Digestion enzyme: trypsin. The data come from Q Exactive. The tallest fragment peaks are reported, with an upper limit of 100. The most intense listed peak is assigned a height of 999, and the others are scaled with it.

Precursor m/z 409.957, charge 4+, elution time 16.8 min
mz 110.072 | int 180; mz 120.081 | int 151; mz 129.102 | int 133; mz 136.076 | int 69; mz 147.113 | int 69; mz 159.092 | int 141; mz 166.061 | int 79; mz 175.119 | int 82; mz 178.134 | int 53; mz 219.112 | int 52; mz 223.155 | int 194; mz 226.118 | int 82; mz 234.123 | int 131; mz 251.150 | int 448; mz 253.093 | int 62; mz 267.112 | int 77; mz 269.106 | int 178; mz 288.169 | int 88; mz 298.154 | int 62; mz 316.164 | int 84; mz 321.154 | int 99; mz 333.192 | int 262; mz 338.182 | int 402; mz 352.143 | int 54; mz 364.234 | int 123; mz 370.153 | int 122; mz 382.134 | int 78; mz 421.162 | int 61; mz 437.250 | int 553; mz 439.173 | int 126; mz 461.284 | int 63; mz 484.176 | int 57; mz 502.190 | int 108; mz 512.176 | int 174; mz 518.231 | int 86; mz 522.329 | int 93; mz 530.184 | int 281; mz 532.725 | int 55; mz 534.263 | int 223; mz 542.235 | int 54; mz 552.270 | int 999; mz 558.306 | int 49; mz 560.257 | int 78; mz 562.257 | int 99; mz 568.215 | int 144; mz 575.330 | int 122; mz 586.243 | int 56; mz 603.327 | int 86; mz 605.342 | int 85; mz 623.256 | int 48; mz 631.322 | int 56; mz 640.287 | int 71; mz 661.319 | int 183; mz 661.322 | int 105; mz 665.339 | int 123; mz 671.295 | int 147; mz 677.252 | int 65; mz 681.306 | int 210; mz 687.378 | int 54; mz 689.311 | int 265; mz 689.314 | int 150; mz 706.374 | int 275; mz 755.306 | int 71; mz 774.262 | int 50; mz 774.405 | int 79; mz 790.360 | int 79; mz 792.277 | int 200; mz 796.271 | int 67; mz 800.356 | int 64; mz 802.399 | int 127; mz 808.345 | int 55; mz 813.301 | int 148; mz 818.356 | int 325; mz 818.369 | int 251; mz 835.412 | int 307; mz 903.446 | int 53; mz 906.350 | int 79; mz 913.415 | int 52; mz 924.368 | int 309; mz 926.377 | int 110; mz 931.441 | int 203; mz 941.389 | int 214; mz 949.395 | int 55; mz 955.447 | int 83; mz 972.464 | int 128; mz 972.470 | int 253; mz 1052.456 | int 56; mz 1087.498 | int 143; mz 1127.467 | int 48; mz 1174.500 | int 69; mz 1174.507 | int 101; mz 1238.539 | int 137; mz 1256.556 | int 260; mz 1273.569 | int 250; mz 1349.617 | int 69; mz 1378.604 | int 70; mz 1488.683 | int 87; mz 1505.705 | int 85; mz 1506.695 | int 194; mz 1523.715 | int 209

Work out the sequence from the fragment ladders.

Charge 4+ and m/z 409.957 put the neutral mass of the precursor at 1635.799 Da.

Reading the y ions from the C-terminus, with water plus a proton (19.018) as the start:
y1 147.113: +128.095 = K
y2 333.192: +186.079 = W
y3 461.284: +128.092 = K
y4 575.330: +114.046 = N
y5 706.374: +131.044 = M
y6 835.412: +129.038 = E
y7 972.470: +137.058 = H
y8 1087.498: +115.028 = D
y9 1273.569: +186.071 = W
y11 1523.715: +250.146 = a gap that fits H + L/I (order open)
From the end of the y ladder to the whole peptide (MH+): 113.09 = L/I

b ladder (N-terminus first), start = proton (1.007):
b2 251.150: +250.143 = a gap that fits H + L/I (order open)
b3 364.234: +113.084 = L/I
b5 665.339: +301.105 = a gap that fits D + W (order open)
b6 802.399: +137.060 = H
b7 931.441: +129.042 = E

From b 251.150, y 1523.715 and the neutral mass: 137.05 = H

The peptide matched here is LHLWDHEMNKWK; its mass is calculated as 1635.798 Da. The masses do not tell L from I, so that choice is not read from the ladders.

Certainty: firm
Peak identities:
110.072: Imm-H
129.102: y1-H2O
147.113: y1
159.092: Imm-W
223.155: a2
251.150: b2
288.169: y4++
316.164: y2-NH3
333.192: y2
364.234: b3
382.134: int(DHE)
439.173: int(WDH)
461.284: y3
558.306: y4-NH3
568.215: int(WDHE)
575.330: y4
665.339: b5
706.374: y5
774.405: a6
802.399: b6
835.412: y6
903.446: a7
931.441: b7
955.447: y7-NH3
972.470: y7
1087.498: y8
1256.556: y9-NH3
1273.569: y9
1505.705: y11-H2O
1506.695: y11-NH3
1523.715: y11